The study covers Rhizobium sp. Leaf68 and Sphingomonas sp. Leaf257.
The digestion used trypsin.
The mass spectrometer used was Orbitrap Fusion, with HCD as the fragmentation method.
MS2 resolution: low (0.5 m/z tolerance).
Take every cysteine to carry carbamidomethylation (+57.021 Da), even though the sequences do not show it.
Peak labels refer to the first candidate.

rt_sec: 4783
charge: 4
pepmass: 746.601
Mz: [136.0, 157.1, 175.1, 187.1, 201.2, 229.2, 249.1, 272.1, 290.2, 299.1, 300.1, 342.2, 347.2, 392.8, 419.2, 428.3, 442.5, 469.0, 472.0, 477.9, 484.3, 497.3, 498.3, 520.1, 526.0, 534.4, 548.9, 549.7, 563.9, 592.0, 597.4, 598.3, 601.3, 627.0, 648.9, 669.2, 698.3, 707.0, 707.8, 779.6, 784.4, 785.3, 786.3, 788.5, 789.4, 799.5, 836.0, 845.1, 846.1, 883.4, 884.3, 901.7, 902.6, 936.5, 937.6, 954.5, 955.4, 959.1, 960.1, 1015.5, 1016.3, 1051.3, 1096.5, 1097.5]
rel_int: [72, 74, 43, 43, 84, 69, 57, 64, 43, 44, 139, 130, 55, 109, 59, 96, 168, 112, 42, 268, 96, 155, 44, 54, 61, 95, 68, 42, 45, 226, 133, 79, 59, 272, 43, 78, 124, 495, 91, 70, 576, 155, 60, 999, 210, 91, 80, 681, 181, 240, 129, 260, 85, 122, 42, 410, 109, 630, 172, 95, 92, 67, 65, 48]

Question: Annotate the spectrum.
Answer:
175.1 y1 +R
347.2 y3 +TA
484.3 y4 +H
597.4 y5 +L
299.1 y5^2
799.5 y7 +SD
936.5 y8 +H
1096.5 y9 +C
548.9 y9^2
627.0 y11^2 +GV
707.0 y12^2 +C
788.5 y13^2 +Y
845.1 y14^2 +L
901.7 y15^2 +I
959.1 y16^2 +D
1051.3 y18^2 +AI
272.1 b2 +RD
497.3 b4 +PQ
249.1 b4^2
669.2 b6 +GD
784.4 b7 +D
392.8 b7^2
883.4 b8 +V
442.5 b8^2
954.5 b9 +A
477.9 b9^2
534.4 b10^2 +I
592.0 b11^2 +D
157.1 y1-18
229.2 y2-17
836.0 y14-18^2
1015.5 y17^2 or b18-18^2
136.0 Y immonium
498.3 b4 13C
785.3 b7 13C
884.3 b8 13C
937.6 y8 13C
955.4 b9 13C
1097.5 y9 13C

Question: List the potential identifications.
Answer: RDPQGDDVAIDILYCGVCHSDLHTAR (confidence 99%)

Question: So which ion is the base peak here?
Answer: m/z 788.5 is due to y13^2, that is, the last 13 residues (YCGVCHSDLHTAR), charge 2+.

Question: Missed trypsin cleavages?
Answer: Number missed: 1, directly after R1.

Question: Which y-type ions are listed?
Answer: y1, y3, y4, y5, y7, y8, y9, y11, y12, y13, y14, y15, y16 and y18.

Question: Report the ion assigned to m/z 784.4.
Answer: Assignment for m/z 784.4: b7, i.e. the first 7 residues (RDPQGDD), charge 1+.